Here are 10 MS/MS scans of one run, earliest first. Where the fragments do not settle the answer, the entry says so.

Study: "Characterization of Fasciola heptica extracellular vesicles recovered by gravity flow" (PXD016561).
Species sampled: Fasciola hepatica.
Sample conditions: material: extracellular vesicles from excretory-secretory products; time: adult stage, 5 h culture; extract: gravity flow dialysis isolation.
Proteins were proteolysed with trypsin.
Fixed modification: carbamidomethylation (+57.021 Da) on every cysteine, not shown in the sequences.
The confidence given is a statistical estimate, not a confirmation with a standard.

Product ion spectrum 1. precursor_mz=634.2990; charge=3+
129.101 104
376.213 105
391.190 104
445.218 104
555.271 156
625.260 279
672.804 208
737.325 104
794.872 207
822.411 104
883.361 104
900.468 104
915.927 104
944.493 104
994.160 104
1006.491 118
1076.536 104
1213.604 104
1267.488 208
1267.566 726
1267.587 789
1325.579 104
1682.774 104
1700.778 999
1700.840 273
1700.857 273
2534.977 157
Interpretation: AELNEMHEETQNVTQK
Conf.: 90%
Chemical formula: C77H125N23O31S; Backbone bonds with an ion: 6 of 15; Order not fixed by the main ion series: A1-E2, L3-N4, E8-V13, T14-K16
Peak labels: 376.213 (y3) | 1076.536 (y9) | 1213.604 (y10) | 672.804 (y11++) | 737.325 (y12++) | 1700.778 (y14) | 129.101 (y1-H2O) | 1682.774 (y14-H2O)

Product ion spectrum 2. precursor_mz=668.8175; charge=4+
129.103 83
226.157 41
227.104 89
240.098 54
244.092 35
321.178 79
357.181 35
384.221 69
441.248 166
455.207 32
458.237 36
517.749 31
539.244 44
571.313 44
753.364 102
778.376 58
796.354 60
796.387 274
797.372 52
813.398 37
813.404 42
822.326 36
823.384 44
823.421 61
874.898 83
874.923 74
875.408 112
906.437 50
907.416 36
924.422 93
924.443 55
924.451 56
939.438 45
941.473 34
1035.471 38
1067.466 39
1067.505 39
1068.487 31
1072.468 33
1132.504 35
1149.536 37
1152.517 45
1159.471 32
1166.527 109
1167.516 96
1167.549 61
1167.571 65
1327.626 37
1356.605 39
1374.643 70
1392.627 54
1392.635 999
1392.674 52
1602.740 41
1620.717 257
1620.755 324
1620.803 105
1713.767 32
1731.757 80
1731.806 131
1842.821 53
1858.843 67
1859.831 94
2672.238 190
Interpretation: KPSAGPEEQQDLPEVEDHDLHSSK
Conf.: 99%
Chemical formula: C112H174N32O44; Backbone bonds with an ion: 14 of 23; Order not fixed by the main ion series: K1-P2, S3-A4, P6-E8, P13-E14, E16-D17, H18-D19, S22-K24
Peak labels: 321.178 (y3) | 458.237 (y4) | 571.313 (y5) | 823.421 (y7) | 1067.466 (y9) | 1166.527 (y10) | 1392.635 (y12) | 753.364 (y13++) | 1620.755 (y14) | 874.898 (y15++) | 226.157 (b2) | 384.221 (b4) | 441.248 (b5) | 796.387 (b8) | 924.443 (b9) | 1167.516 (b11) | 129.103 (y1-H2O) | 1374.643 (y12-H2O) | 1602.740 (y14-H2O) | 1731.806 (y15-NH3) | 1858.843 (y16-H2O) | 1859.831 (y16-NH3) | 778.376 (b8-H2O) | 906.437 (b9-H2O) | 907.416 (b9-NH3) | 1035.471 (b10-NH3) | 517.749 (b10-H2O++) | 1149.536 (b11-H2O) | 1167.549 (b21-H2O++) | 2672.238 (precursor) | 227.104 (PE internal) | 244.092 (QD internal) | 539.244 (PSAGPE internal)

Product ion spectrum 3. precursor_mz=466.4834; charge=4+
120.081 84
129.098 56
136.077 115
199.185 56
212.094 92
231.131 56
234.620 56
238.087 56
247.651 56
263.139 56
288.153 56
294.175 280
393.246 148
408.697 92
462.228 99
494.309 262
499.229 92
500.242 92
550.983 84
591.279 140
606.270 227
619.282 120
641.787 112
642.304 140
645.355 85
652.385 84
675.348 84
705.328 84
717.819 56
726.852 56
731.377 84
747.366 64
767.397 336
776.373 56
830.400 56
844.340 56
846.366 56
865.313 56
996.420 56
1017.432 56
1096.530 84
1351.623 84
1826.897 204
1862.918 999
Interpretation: SKHDAASHYVDASTVFK
Conf.: 90%
Chemical formula: C82H123N23O27; Backbone bonds with an ion: 7 of 16; Order not fixed by the main ion series: S1-Y9, F16-K17
Peak labels: 294.175 (y2) | 393.246 (y3) | 247.651 (y4++) | 767.397 (y7) | 499.229 (b9++) | 1096.530 (b10) | 606.270 (b11++) | 641.787 (b12++) | 408.697 (b8-H2O++) | 1351.623 (b13-H2O) | 776.373 (b15-H2O++) | 462.228 (precursor-NH3++++) | 288.153 (STV internal) | 120.081 (imm F) | 136.077 (imm Y)

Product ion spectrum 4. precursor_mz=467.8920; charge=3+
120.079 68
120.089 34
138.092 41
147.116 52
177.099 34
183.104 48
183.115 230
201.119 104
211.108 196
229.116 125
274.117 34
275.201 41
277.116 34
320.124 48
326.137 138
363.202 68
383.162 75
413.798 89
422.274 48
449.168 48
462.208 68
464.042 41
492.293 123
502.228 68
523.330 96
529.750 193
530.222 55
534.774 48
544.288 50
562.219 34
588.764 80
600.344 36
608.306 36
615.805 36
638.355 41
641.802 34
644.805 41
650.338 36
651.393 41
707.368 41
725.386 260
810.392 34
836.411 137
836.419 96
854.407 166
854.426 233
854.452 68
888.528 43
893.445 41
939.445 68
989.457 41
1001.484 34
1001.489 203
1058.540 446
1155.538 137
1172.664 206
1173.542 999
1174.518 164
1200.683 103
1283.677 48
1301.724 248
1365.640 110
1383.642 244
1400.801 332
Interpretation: EVDGFESDTFKK
Conf.: 90%
Chemical formula: C62H92N14O23; Backbone bonds with an ion: 8 of 11; Order not fixed by the main ion series: E1-V2, D3-G4, F10-K11
Peak labels: 147.116 (y1) | 422.274 (y3) | 523.330 (y4) | 638.355 (y5) | 725.386 (y6) | 363.202 (y6++) | 854.426 (y7) | 1001.489 (y8) | 1173.542 (y10) | 229.116 (b2) | 707.368 (y6-H2O) | 836.411 (y7-H2O) | 1155.538 (y10-H2O) | 211.108 (b2-H2O) | 326.137 (b3-H2O) | 383.162 (b4-H2O) | 530.222 (b5-H2O) | 462.208 (precursor-NH3+++) | 277.116 (FE internal) | 320.124 (DGF internal) | 449.168 (DGFE internal) | 120.079 (imm F)

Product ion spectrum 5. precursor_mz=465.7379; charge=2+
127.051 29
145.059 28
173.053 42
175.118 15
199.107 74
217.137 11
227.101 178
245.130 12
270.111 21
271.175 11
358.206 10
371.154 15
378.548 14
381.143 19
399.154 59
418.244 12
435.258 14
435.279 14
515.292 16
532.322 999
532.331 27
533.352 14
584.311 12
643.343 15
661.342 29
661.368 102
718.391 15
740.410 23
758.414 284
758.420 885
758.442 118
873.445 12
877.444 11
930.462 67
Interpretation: GDPEPFIR
Conf.: 99%
Chemical formula: C42H63N11O13; Backbone bonds with an ion: 6 of 7; Order not fixed by the main ion series: F6-I7
Peak labels: 175.118 (y1) | 435.279 (y3) | 532.322 (y4) | 661.368 (y5) | 758.420 (y6) | 873.445 (y7) | 173.053 (b2) | 270.111 (b3) | 399.154 (b4) | 271.175 (y2-NH3) | 418.244 (y3-NH3) | 515.292 (y4-NH3) | 643.343 (y5-H2O) | 740.410 (y6-H2O) | 381.143 (b4-H2O) | 145.059 (a2) | 371.154 (a4) | 199.107 (PE-CO internal) | 227.101 (PE internal) | 245.130 (PF internal) | 584.311 (PEPFI internal)

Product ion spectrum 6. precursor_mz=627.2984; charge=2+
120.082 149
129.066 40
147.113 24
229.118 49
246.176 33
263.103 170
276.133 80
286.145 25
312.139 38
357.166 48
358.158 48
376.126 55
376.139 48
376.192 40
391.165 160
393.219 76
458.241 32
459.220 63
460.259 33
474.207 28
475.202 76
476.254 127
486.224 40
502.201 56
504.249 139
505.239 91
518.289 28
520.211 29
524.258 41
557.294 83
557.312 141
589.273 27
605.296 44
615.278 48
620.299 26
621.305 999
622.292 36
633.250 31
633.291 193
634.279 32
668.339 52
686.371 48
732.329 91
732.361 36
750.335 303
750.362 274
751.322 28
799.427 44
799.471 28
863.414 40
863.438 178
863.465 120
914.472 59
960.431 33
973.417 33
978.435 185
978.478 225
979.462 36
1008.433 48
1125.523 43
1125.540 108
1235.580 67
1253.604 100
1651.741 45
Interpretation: GAFDLEPMM[Oxidation]VK
Conf.: 98%
Chemical formula: C55H88N12O17S2; Backbone bonds with an ion: 9 of 10; Order not fixed by the main ion series: G1-A2
Peak labels: 147.113 (y1) | 246.176 (y2) | 393.219 (y3) | 524.258 (y4) | 621.305 (y5) | 750.362 (y6) | 863.438 (y7) | 978.478 (y8) | 1125.540 (y9) | 129.066 (b2) | 276.133 (b3) | 391.165 (b4) | 504.249 (b5) | 633.291 (b6) | 1008.433 (b9) | 376.192 (y3-NH3) | 460.259 (y4-CH4SO) | 557.312 (y5-CH4SO) | 732.329 (y6-H2O) | 914.472 (y8-CH4SO) | 615.278 (b6-H2O) | 476.254 (a5) | 605.296 (a6) | 1253.604 (precursor) | 229.118 (DL internal) | 263.103 (FD internal) | 376.139 (PMM[Oxidation] internal) | 120.082 (imm F)

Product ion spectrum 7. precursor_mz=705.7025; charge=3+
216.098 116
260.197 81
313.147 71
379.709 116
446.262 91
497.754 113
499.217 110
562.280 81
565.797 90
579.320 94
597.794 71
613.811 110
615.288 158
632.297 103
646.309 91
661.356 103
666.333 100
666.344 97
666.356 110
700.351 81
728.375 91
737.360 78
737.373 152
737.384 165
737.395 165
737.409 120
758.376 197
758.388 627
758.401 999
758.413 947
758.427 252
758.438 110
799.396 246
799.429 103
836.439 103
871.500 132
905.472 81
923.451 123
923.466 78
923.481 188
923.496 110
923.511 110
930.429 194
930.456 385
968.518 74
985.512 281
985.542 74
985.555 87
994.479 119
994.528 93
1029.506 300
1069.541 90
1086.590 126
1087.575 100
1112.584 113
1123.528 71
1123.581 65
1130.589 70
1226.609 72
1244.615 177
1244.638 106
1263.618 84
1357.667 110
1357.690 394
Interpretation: YIHNSIAMVTNLPSQADLK
Conf.: 99%
Chemical formula: C93H151N25O29S; Backbone bonds with an ion: 11 of 18; Order not fixed by the main ion series: Y1-S5, S14-Q15, A16-D17, L18-K19
Peak labels: 260.197 (y2) | 446.262 (y4) | 661.356 (y6) | 758.401 (y7) | 379.709 (y7++) | 871.500 (y8) | 985.542 (y9) | 1086.590 (y10) | 615.288 (b5) | 728.375 (b6) | 799.396 (b7) | 930.456 (b8) | 1029.506 (b9) | 565.797 (b10++) | 1244.615 (b11) | 1357.690 (b12) | 968.518 (y9-NH3) | 1069.541 (y10-NH3) | 1226.609 (b11-H2O) | 613.811 (b11-H2O++) | 499.217 (PSQAD internal)
Likely also present: AAHAGVSLSEAEASVASPFTSK [z=3] - 579.320 (y5) | 666.344 (y6) | 737.384 (y7) | 923.466 (b10) | 923.481 (y9) | 994.528 (y10)

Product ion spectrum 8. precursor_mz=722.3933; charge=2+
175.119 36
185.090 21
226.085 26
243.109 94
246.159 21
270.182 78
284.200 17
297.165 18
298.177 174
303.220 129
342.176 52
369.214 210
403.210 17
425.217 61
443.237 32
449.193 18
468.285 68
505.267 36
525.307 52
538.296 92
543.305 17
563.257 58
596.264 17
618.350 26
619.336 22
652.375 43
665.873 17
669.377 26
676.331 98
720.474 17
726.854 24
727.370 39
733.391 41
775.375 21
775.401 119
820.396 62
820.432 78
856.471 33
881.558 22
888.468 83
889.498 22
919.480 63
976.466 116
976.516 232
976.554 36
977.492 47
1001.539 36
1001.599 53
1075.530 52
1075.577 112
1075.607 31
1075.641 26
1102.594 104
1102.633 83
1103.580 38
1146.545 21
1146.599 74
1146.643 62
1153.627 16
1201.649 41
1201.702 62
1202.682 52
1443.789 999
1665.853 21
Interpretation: [Acetyl]-AALAVGVSDLSDKR
Conf.: 99%
Chemical formula: C61H106N18O22; Backbone bonds with an ion: 11 of 13; Order not fixed by the main ion series: V7-S8, S11-D12
Peak labels: 175.119 (y1) | 303.220 (y2) | 505.267 (y4) | 618.350 (y5) | 733.391 (y6) | 919.480 (y8) | 976.516 (y9) | 1075.577 (y10) | 538.296 (y10++) | 1146.599 (y11) | 665.873 (y13++) | 185.090 (b2) | 298.177 (b3) | 369.214 (b4) | 468.285 (b5) | 525.307 (b6) | 270.182 (a3) | 1443.789 (precursor) | 284.200 (LAV internal)

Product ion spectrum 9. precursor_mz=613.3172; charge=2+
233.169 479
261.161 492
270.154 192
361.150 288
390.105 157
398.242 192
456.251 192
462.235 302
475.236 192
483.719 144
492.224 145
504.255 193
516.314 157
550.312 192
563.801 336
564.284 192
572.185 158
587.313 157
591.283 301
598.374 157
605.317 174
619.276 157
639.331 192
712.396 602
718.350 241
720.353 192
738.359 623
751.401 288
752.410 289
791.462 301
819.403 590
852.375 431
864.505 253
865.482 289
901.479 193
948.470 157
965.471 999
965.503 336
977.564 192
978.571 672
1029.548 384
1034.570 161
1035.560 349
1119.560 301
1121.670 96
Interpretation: FILNFEPM[Oxidation]AK
Conf.: 90%
Chemical formula: C58H88N12O15S; Backbone bonds with an ion: 4 of 9; Order not fixed by the main ion series: F1-I2, L3-N4, P7-K10
Peak labels: 462.235 (y4) | 591.283 (y5) | 738.359 (y6) | 965.471 (y8) | 261.161 (b2) | 398.242 (y4-CH4SO) | 901.479 (y8-CH4SO) | 233.169 (a2)

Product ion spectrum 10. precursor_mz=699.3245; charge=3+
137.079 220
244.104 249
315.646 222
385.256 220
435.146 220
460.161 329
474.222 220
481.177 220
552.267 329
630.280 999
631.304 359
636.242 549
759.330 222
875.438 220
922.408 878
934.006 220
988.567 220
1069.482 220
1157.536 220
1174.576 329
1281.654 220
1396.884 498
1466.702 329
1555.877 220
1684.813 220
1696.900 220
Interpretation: TDGLLDFLNNAYEPGEDGR
Conf.: 60%
Peak labels: 630.280 (y6) | 315.646 (y6++) | 759.330 (y7) | 922.408 (y8) | 875.438 (b8) | 1174.576 (b11) | 1466.702 (b13) | 1157.536 (b11-NH3)